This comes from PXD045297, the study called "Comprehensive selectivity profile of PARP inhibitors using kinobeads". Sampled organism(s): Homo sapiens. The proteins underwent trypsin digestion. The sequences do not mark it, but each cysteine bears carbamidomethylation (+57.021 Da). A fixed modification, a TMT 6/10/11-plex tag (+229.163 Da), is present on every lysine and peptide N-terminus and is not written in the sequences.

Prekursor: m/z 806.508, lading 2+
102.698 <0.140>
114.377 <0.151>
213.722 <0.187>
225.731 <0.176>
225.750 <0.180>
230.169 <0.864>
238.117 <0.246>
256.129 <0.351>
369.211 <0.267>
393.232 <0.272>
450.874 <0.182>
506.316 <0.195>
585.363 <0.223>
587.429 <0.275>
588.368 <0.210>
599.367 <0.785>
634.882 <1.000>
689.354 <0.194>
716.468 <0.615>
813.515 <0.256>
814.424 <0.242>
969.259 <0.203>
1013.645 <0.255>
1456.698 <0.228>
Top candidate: KEPVTPSALVL (firm)
Elemental formula: C69[13C]8H132N14[15N]2O20
Monoisotopic mass: 1611.0013 Da
Bonds covered: 5 of 10
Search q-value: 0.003
Neutral mass: 1611.001 Da
Ion assignments:
m/z 230.169: cleaved tag
m/z 238.117: internal-PSA-H2O
m/z 256.129: internal-PSA
m/z 369.211: internal-PSAL
m/z 587.429: b1
m/z 599.367: y6
m/z 634.882: b8(2+)
m/z 716.468: b2
m/z 813.515: b3
m/z 1013.645: b5